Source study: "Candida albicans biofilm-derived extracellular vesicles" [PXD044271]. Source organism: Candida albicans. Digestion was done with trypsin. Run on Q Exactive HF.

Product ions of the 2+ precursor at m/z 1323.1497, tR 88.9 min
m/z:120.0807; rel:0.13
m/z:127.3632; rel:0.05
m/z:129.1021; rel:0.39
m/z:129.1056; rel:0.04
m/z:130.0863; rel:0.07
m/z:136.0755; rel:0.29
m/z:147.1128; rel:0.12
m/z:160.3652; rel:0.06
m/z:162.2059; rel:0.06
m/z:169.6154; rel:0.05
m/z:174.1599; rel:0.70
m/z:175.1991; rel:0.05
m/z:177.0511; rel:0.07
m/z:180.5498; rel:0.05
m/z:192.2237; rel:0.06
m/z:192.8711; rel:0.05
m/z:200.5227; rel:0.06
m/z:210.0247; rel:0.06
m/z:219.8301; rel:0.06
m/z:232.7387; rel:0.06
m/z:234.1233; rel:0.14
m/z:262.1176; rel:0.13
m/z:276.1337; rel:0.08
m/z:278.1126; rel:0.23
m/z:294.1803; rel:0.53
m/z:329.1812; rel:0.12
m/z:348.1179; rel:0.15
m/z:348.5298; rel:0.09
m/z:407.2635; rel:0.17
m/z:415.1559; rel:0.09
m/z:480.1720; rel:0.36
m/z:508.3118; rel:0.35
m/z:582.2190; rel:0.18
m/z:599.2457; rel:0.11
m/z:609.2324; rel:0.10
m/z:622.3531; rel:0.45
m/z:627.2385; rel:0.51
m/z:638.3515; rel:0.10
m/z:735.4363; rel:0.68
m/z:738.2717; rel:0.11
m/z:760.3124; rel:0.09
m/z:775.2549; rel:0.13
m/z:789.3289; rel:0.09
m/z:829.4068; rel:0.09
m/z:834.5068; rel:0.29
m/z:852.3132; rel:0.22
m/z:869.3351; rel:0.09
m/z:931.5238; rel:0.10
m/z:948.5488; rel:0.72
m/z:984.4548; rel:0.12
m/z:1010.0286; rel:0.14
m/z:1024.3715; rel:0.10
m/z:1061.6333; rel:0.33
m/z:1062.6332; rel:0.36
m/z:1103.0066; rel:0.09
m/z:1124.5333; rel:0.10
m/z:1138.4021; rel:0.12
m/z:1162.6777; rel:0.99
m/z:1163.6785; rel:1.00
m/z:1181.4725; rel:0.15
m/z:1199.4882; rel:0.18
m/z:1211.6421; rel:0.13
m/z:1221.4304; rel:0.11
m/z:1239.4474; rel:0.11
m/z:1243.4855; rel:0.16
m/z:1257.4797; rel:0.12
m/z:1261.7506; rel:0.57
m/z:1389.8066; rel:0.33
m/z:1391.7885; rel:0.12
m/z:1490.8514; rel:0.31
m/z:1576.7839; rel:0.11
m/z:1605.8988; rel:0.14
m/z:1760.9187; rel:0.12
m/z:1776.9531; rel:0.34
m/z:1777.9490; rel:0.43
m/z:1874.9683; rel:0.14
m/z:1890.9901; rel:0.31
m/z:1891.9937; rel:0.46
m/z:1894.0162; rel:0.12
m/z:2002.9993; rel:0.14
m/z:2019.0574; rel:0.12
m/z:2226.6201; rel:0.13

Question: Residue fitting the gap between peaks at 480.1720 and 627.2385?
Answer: A difference of 147.0665 is observed; it matches phenylalanine (F), residue mass 147.0684.

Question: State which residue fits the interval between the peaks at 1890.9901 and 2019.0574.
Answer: The gap is 128.0673, which matches glutamine (Q), residue mass 128.0586.

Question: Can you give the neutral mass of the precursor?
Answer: From (m/z − 1.00728) × 2 we get 2644.285 Da.

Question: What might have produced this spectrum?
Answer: DSYNFQNGDNTQVTLNVLNTIFK - high

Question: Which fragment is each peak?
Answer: 147.1128 = y1, 294.1803 = y2, 407.2635 = y3, 508.3118 = y4, 622.3531 = y5, 735.4363 = y6, 834.5068 = y7, 948.5488 = y8, 1061.6333 = y9, 1162.6777 = y10, 1261.7506 = y11, 1389.8066 = y12, 1490.8514 = y13, 1776.9531 = y16, 1890.9901 = y17, 2019.0574 = y18, 1010.0286 = y18++, 480.1720 = b4, 627.2385 = b5, 869.3351 = b7, 129.1021 = y1-H2O, 130.0863 = y1-NH3, 931.5238 = y8-NH3, 348.1179 = b3-H2O, 609.2324 = b5-H2O, 738.2717 = b6-NH3, 852.3132 = b7-NH3, 1024.3715 = b9-NH3, 1138.4021 = b10-NH3, 1239.4474 = b11-NH3, 599.2457 = a5, 234.1233 = NF-CO internal, 262.1176 = NF internal, 276.1337 = FQ internal, 278.1126 = YN internal, 329.1812 = TQV internal, 415.1559 = QNGD internal, 120.0807 = Imm-F, 136.0755 = Imm-Y, 1062.6332 = y9 iso1, 1163.6785 = y10 iso1, 1777.9490 = y16 iso1, 1891.9937 = y17 iso1